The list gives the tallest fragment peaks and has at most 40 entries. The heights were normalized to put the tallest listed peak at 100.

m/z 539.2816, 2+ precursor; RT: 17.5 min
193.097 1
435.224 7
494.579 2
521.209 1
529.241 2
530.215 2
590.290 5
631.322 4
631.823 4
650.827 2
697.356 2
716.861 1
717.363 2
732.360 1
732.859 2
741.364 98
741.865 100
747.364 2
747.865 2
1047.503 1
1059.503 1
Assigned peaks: no ion series assigned
Sequence: VSQQYLPDK
How sure: uncertain, 45%
Precursor neutral mass: 1076.549 Da

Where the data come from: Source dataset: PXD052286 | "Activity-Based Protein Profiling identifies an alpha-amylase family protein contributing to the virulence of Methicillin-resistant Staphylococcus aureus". The sample was obtained from Staphylococcus aureus. Experimental condition: strain: USA300 JE2; material: cells; medium: tryptic soy agar with 100 mM MgCl2; time: 24 h growth; extract: streptavidin enrichment of probe-labelled proteins. Enzyme: trypsin. Peptides were fragmented with CID and the spectra were recorded on LTQ Orbitrap.